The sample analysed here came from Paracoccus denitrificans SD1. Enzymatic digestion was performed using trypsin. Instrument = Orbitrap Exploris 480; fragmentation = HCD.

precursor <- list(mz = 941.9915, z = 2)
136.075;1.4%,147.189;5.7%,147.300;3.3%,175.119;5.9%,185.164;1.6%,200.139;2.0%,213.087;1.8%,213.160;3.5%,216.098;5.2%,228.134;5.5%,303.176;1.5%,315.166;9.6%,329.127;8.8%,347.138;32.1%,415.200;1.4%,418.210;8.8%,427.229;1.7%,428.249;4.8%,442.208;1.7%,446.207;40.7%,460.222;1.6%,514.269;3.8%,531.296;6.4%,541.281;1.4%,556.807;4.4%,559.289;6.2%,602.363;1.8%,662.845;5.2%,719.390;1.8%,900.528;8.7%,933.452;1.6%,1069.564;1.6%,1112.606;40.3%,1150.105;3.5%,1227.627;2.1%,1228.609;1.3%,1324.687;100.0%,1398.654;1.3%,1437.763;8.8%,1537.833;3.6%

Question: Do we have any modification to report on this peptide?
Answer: No, there is none to report.

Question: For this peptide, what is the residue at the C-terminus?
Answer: Arginine (R).

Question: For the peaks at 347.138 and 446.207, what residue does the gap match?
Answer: With a residue mass of 99.068, valine (V) matches the gap of 99.069.

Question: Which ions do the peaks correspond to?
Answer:
- y1, 175.12
- int VI-28, 185.16
- int QV-28, 200.14
- int PD, 213.09
- int VI, 213.16
- int SQ, 216.10
- int QV, 228.13
- y3, 303.18
- int SQV, 315.17
- b3-18, 329.13
- b3, 347.14
- a4, 418.21
- int SQVI, 428.25
- b4, 446.21
- a5, 531.30
- b5-18, 541.28
- y11^2, 556.81
- b5, 559.29
- y6, 602.36
- y13^2, 662.85
- y14^2, 719.39
- y9, 900.53
- y11, 1112.61
- y12, 1227.63
- y13, 1324.69
- y14, 1437.76

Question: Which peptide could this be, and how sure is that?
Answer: MSQVIPDPDAQVVLSGAR, 0.99

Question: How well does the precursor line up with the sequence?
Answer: Calculation gives m/z 941.9882, hence an error of +3.5 ppm.

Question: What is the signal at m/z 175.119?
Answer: That's y1 at m/z 175.119, in other words the last residue (R), charge 1+.